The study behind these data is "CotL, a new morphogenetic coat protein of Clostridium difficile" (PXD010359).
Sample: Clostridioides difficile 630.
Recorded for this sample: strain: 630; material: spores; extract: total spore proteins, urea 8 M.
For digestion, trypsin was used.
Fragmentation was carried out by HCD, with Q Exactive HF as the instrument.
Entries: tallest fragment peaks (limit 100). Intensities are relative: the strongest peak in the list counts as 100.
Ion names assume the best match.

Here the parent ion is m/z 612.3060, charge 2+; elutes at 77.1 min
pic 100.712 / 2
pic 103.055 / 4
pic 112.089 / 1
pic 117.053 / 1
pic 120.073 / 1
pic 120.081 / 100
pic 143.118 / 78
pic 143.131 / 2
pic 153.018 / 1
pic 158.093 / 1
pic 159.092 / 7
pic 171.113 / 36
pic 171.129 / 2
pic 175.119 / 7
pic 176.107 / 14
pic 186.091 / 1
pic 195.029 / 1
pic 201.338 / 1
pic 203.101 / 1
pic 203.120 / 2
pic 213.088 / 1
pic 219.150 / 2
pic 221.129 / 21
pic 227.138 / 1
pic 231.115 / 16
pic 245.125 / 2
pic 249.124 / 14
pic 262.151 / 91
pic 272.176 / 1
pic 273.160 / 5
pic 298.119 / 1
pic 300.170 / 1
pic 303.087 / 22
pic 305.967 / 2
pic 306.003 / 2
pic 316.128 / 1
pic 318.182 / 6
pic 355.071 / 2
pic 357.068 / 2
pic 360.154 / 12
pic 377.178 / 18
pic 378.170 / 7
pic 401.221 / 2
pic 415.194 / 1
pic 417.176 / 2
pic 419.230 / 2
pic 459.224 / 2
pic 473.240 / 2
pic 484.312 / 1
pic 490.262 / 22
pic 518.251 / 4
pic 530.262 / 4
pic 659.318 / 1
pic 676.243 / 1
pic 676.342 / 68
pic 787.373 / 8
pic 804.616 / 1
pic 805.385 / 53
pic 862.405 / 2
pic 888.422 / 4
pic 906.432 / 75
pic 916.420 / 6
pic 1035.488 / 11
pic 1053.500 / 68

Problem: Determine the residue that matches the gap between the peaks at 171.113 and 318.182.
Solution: The gap comes to 147.069. The residue that fits is phenylalanine (F), residue mass 147.068.

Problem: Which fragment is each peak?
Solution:
y1	175.119
y2	262.151
y3	377.178
y4	490.262
y5	676.342
y6	805.385
y7	906.432
y8	1053.500
b2	171.113
b3	318.182
b4	419.230
y1-NH3	158.093
y2-NH3	245.125
y3-NH3	360.154
y4-NH3	473.240
y5-NH3	659.318
y6-H2O	787.373
y7-H2O	888.422
y8-H2O	1035.488
y8-H2O²⁺	518.251
b3-H2O	300.170
b4-H2O	401.221
b5-H2O	530.262
a2	143.118
int FT-CO	221.129
int FT-H2O	231.115
int FT	249.124
int EW-H2O	298.119
int EW	316.128
int TEW	417.176
imm R-NH3	112.089
imm F	120.081
imm W	159.092

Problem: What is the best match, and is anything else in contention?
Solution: {"AVFTEWLDSR": 0.99}

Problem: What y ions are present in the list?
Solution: y1, y2, y3, y4, y5, y6, y7 and y8.

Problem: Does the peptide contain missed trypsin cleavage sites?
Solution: No missed cleavages.

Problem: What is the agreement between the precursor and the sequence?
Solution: Compared with the calculated m/z (612.3064), the error amounts to -0.6 ppm.

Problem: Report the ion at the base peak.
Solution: At m/z 120.081: imm F, corresponding to the immonium ion of phenylalanine.